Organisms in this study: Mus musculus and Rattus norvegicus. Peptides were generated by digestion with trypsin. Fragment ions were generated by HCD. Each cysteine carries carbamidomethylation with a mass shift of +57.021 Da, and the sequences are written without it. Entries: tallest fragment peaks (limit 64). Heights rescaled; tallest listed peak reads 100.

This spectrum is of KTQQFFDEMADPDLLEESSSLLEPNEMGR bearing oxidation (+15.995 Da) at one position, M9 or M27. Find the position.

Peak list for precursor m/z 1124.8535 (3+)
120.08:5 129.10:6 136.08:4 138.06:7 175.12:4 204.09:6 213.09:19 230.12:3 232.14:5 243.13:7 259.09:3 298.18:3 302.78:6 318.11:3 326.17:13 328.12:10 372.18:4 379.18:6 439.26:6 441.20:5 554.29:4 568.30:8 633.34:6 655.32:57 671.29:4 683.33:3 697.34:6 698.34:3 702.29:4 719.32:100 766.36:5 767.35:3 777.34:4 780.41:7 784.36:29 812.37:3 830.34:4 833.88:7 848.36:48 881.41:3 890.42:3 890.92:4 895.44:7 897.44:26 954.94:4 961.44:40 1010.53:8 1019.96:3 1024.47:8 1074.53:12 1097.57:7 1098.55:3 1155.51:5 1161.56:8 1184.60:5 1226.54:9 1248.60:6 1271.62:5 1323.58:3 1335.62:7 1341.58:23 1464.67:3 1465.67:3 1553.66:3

The modified residue is M27: KTQQFFDEMADPDLLEESSSLLEPNEM(ox)GR. Agreement with y7 at 848.36, y8 at 961.44 and b11 at 1341.58 is found for M27 but not for M9.

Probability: 0.99
Interpreted peaks:
175.12 y1
232.14 y2
379.18 y3
719.32 y6
848.36 y7
961.44 y8
1074.53 y9
1161.56 y10
1248.60 y11
1335.62 y12
1464.67 y13
633.34 b5
780.41 b6
895.44 b7
1024.47 b8
1155.51 b9
1226.54 b10
1341.58 b11
671.29 b11^2
1553.66 b13
777.34 b13^2
833.88 b14^2
890.42 b15^2
954.94 b16^2
655.32 y6-CH4SO
702.29 y6-NH3
784.36 y7-CH4SO
830.34 y7-H2O
897.44 y8-CH4SO
1010.53 y9-CH4SO
1097.57 y10-CH4SO
1271.62 y12-CH4SO
1323.58 b11-H2O
881.41 b15-H2O^2
213.09 int DP
230.12 int TQ
243.13 int LE
259.09 int EE
318.11 int MAD
326.17 int PDL
328.12 int DPD
372.18 int LEE
439.26 int PDLL
441.20 int DPDL
568.30 int PDLLE
697.34 int PDLLEE
120.08 imm. F
890.92 b15^2 iso1
1465.67 y13 iso1